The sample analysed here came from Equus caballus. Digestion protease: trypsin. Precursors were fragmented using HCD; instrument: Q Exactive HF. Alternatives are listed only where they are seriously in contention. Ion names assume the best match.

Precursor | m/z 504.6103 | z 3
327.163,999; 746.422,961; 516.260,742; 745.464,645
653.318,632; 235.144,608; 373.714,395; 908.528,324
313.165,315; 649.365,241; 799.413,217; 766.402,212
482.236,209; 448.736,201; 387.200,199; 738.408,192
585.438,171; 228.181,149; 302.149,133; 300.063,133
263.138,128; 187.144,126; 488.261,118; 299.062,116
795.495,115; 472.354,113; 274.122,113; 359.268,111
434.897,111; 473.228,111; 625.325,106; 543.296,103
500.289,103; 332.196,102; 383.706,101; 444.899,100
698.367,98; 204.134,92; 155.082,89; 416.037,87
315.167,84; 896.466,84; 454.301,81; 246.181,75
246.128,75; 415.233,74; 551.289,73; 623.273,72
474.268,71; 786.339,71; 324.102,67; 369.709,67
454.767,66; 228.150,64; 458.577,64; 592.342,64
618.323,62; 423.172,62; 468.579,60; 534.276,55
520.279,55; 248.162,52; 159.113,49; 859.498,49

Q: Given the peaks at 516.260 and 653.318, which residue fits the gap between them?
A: Here the gap is 137.058, a match for histidine (H) with its residue mass of 137.059.

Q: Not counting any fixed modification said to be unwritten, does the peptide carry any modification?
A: Nope.

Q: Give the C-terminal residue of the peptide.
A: Residue: lysine (K).

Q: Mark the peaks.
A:
155.082 → PG internal
204.134 → y2
302.149 → PGF internal
315.167 → y3-NH3
327.163 → b5^2
332.196 → y3
373.714 → y7^2
383.706 → b6^2
415.233 → LPGF internal
516.260 → b4
534.276 → b9^2
543.296 → PGFLQ internal
592.342 → y5
625.325 → a5
649.365 → y6
653.318 → b5
738.408 → a6
746.422 → y7
766.402 → b6
859.498 → y8

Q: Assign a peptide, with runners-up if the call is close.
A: RDMLHLPGFLQGK, 0.99